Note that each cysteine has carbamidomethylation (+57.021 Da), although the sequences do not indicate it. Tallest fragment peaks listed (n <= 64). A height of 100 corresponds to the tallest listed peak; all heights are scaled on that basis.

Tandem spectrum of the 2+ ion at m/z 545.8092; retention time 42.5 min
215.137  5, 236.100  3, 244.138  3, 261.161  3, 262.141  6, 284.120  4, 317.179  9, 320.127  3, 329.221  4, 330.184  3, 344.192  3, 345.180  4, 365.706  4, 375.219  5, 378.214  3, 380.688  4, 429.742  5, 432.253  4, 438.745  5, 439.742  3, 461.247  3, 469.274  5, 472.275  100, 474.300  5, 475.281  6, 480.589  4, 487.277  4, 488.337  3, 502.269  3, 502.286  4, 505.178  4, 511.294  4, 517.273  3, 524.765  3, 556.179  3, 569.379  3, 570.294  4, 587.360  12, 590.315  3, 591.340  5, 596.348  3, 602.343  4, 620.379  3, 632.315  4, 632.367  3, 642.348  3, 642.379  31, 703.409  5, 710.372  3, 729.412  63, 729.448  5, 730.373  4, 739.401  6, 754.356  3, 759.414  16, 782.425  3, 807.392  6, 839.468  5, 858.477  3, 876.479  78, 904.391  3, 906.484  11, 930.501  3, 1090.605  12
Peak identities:
262.14,y2
375.22,y3
472.28,y4
642.38,y6
729.41,y7
876.48,y8
438.75,y8²⁺
215.14,b2
858.48,y8-H2O
429.74,y8-H2O²⁺
344.19,b3-H2O
1090.61,precursor
261.16,internal LF
Candidates:
  TLFSGIPLDK | firm, 99%
Modified residues: none
Formula: C51H83N11O15
Intensity explained: 59%
Bonds covered: 6 of 9
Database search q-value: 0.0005
Protein's organism: Caulobacter vibrioides

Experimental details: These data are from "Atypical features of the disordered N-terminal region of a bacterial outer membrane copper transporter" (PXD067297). Source species: Caulobacter vibrioides NA1000. The sample: strain: NA1000; medium: PYE. The proteins had been digested by trypsin. Mass spectrometer: timsTOF Pro.